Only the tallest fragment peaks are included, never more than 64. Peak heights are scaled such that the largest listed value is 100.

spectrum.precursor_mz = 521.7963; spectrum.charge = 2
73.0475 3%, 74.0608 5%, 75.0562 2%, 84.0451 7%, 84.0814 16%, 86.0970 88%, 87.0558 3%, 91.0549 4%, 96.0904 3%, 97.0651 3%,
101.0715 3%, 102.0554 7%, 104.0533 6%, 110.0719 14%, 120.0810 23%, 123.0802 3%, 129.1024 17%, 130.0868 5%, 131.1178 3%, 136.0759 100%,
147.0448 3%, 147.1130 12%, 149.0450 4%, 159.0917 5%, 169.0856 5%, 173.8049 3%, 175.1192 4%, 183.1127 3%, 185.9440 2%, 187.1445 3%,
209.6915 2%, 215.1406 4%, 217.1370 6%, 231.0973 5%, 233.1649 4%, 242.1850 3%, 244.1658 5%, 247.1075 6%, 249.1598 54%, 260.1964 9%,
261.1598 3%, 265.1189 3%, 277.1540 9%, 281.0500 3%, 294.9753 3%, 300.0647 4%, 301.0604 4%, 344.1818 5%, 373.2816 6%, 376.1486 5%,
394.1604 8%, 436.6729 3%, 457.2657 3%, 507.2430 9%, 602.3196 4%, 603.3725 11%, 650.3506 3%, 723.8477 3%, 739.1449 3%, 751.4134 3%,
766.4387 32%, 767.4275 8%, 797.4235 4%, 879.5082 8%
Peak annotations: {"147.1130": "y1 +K", "260.1964": "y2 +L", "373.2816": "y3 +L", "603.3725": "y5 +TE", "766.4387": "y6 +Y", "879.5082": "y7 +L", "277.1540": "b2 +YL", "129.1024": "y1-H2O", "130.0868": "y1-NH3", "242.1850": "y2-H2O", "249.1598": "a2", "231.0973": "int TE", "247.1075": "int YT-H2O", "265.1189": "int YT", "344.1818": "int TEL", "376.1486": "int YTE-H2O", "394.1604": "int YTE", "457.2657": "int TELL", "507.2430": "int LYTE", "74.0608": "immonium T", "84.0451": "immonium E-H2O", "84.0814": "immonium K-NH3", "86.0970": "immonium L/I", "102.0554": "immonium E", "136.0759": "immonium Y"}
First choice: YLYTELLK - high, 99%
Precursor mass error: +3.3 ppm
Intensity explained: 72%
Neutral mass: 1041.578 Da

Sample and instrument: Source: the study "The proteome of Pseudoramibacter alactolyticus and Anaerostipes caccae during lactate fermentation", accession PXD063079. Organisms in this study: Anaerostipes caccae and Pseudoramibacter alactolyticus. The sample: material: cells; time: mid-exponential phase. The proteins were cleaved with trypsin. MS2 spectra: HCD, acquired on Q Exactive.